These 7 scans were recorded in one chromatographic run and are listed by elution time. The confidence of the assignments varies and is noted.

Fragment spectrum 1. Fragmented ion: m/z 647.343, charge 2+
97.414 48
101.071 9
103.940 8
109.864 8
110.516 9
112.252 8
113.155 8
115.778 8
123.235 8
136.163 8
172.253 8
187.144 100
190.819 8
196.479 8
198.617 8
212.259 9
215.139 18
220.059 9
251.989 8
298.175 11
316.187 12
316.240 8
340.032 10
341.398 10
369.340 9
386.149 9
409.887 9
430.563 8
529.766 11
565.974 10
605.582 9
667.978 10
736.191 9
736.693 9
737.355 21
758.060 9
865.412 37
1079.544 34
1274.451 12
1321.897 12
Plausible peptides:
#1 TITLQGEYNVR [0.85]
Explained intensity: 43%; Order taken from the database: T1-I2, G6-R11
Annotated peaks:
ion	m/z
y6	737.355
y7	865.412
y9	1079.544
b2	215.139
b3	316.187
b3-H2O	298.175
a2	187.144
imm(Q)	101.071

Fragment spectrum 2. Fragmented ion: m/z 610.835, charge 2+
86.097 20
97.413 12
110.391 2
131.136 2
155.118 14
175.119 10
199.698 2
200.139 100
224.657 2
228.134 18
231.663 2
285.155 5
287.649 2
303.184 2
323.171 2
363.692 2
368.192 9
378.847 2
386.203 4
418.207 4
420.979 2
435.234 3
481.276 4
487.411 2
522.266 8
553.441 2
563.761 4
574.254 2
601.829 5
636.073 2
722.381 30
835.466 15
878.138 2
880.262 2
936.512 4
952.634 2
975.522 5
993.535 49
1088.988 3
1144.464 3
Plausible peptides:
#1 (cam)-GIGTIISSPYR [0.60]
Annotated peaks:
ion	m/z
y1	175.119
y3	435.234
y4	522.266
y6	722.381
y7	835.466
y8	936.512
y9	993.535
b2	228.134
b3	285.155
b4	386.203
y3-NH3	418.207
y9-H2O	975.522
b4-H2O	368.192
b5-H2O	481.276
a2	200.139
parent-H2O++	601.829
imm(L/I)	86.097

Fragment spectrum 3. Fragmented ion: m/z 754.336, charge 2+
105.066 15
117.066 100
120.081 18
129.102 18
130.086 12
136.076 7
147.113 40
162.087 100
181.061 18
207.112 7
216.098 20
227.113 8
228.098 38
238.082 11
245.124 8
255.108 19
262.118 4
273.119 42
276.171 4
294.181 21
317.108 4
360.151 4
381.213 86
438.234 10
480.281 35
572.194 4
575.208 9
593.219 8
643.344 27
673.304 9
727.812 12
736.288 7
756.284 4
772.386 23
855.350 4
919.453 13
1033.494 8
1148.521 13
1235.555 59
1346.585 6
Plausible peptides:
#1 (cam)-SQSDNFEYVSFK [0.70]
Annotated peaks:
ion	m/z
y1	147.113
y2	294.181
y3	381.213
y4	480.281
y5	643.344
y6	772.386
y7	919.453
y8	1033.494
y9	1148.521
y10	1235.555
b2	273.119
b3	360.151
b6	736.288
y1-H2O	129.102
y1-NH3	130.086
y2-H2O	276.171
y11-NH3	1346.585
y11-H2O++	673.304
b2-H2O	255.108
b5-NH3	572.194
a1	117.066
a2	245.124
internal-QS	216.098
internal-NF	262.118
internal-SDN	317.108
imm(F)	120.081
imm(Y)	136.076

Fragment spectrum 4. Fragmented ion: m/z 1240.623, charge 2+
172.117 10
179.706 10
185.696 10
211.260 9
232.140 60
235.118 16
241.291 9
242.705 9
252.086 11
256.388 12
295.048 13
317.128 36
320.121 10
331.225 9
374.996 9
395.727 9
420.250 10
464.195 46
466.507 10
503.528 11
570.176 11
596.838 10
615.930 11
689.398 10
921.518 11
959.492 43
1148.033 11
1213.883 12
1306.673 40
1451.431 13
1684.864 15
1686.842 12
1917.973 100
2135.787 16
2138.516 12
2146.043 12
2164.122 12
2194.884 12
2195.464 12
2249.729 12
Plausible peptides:
#1 NAMFVPHYTLNANSIIYALN(deam)GR [0.60]
Annotated peaks:
ion	m/z
y2	232.140
y12	1306.673
y17	1917.973
y17++	959.492
y19	2164.122
b3	317.128
b4	464.195
internal-PH	235.118

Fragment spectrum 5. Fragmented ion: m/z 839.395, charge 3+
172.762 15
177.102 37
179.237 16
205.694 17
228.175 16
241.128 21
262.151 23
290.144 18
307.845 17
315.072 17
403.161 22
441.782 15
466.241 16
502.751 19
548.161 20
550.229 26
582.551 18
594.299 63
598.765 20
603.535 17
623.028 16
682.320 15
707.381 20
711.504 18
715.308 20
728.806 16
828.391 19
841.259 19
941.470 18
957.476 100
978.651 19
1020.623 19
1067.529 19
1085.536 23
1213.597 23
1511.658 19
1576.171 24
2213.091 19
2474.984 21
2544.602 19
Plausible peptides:
#1 (cam)-FESFFLSSTEAQQSYLQGFSR [0.40]
Annotated peaks:
ion	m/z
y2	262.151
y4	466.241
y5	594.299
y6	707.381
y8	957.476
y9	1085.536
y10	1213.597
b5	715.308
b6	828.391
y9-H2O	1067.529
b3-H2O	403.161
b4-H2O	550.229
a1	177.102

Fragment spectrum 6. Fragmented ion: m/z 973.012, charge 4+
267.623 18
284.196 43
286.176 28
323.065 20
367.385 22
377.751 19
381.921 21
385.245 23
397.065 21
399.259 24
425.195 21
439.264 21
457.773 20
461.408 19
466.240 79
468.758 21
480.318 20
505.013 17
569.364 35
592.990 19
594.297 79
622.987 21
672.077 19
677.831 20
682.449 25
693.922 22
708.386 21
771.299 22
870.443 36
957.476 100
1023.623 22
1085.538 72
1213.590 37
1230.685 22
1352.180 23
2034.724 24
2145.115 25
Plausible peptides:
#1 (cam)-LITLAIPVNKPGRFESFFLSSTEAQQSYLQGFSR [0.40]
Annotated peaks:
ion	m/z
y4	466.240
y5	594.297
y7	870.443
y8	957.476
y9	1085.538
y10	1213.590
b2	284.196
b3	385.245
b5	569.364
b6	682.449
b4-H2O	480.318
internal-TLA	286.176
internal-ITLA	399.259
internal-PVNK	439.264

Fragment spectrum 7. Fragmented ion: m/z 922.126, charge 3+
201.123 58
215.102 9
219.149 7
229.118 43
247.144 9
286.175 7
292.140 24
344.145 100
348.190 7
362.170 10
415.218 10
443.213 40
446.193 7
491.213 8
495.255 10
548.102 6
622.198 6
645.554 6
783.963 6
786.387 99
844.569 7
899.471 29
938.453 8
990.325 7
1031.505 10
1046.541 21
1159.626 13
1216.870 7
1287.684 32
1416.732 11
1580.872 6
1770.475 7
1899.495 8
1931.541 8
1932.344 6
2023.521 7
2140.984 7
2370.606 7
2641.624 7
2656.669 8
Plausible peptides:
#1 DLDVFLSVVDMNEGALFLPH(cam)FNSK [0.75]
Annotated peaks:
ion	m/z
y3	348.190
y4	495.255
y6	786.387
y7	899.471
y8	1046.541
y9	1159.626
y11	1287.684
y12	1416.732
y16++	938.453
y18++	1031.505
b2	229.118
b3	344.145
b4	443.213
a2	201.123
a4	415.218
internal-DV	215.102
internal-VF-CO	219.149
internal-VF	247.144
internal-SVV	286.175
internal-PH(cam)	292.140
internal-DVF	362.170

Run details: The sample comes from Glycine max. Soy ingredients extracted in 50 mM Tris-HCl pH 8.6 with 6 M urea, 20 mM DTT, 1% PVPP; in-solution trypsin digestion, C18 spin column cleanup; LC-MS/MS top 10 data-dependent acquisition on Q Exactive Plus Orbitrap. Sample details: material: seed (soy ingredient); extract: Tris-HCl urea DTT PVPP buffer, tryptic digest. The digest was prepared with trypsin. Fragmentation was carried out by HCD.